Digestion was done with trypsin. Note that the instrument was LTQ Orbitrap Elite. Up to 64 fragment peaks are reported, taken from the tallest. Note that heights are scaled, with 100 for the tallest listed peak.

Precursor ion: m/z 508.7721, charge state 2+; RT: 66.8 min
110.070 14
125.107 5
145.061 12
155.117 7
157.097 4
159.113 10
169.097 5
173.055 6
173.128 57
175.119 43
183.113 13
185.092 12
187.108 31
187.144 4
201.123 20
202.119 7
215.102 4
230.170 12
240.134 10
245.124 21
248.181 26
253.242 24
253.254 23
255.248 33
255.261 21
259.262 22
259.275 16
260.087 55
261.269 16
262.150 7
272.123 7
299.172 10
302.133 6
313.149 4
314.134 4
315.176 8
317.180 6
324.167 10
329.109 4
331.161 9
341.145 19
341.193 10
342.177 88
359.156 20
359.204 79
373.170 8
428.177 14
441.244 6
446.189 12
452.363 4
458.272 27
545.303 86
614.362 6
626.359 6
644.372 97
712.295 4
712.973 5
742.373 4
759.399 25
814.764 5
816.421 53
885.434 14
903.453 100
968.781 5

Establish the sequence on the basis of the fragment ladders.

A neutral mass of 1015.530 Da follows from the precursor at m/z 508.7721 with charge 2+.

y series from the C-terminal end, starting value H2O + H+ (19.018):
y1 175.119: +156.101 = R
y2 262.150: +87.031 = S
y3 359.204: +97.054 = P
y4 458.272: +99.068 = V
y5 545.303: +87.031 = S
y6 644.372: +99.069 = V
y7 759.399: +115.027 = D
y8 816.421: +57.022 = G
y9 903.453: +87.032 = S
Difference between MH+ and the last y ion: 113.08 = L/I

Beginning at a proton (1.007), read the b ions from the N-terminus:
b2 201.123: +200.116 = a gap consistent with L/I + S, or T + V
b4 373.170: +172.047 = a gap consistent with D + G

The matched sequence, LSGDVSVPSR, has a theoretical mass of 1015.530 Da. These steps cannot tell L from I.

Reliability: confident, 99%
Fragment matches: 175.12 [y1] | 262.15 [y2] | 359.20 [y3] | 458.27 [y4] | 545.30 [y5] | 644.37 [y6] | 759.40 [y7] | 816.42 [y8] | 903.45 [y9] | 201.12 [b2] | 373.17 [b4] | 245.12 [y2-NH3] | 341.19 [y3-H2O] | 342.18 [y3-NH3] | 441.24 [y4-NH3] | 626.36 [y6-H2O] | 742.37 [y7-NH3] | 885.43 [y9-H2O] | 183.11 [b2-H2O] | 240.13 [b3-H2O] | 173.13 [a2] | 145.06 [int. SG] | 157.10 [int. PS-CO] | 159.11 [int. VS-CO] | 169.10 [int. VS-H2O] | 173.06 [int. GD] | 185.09 [int. PS] | 187.11 [int. VS] | 215.10 [int. DV] | 260.09 [int. SGD] | 272.12 [int. GDV] | 302.13 [int. DVS] | 359.16 [int. SGDV]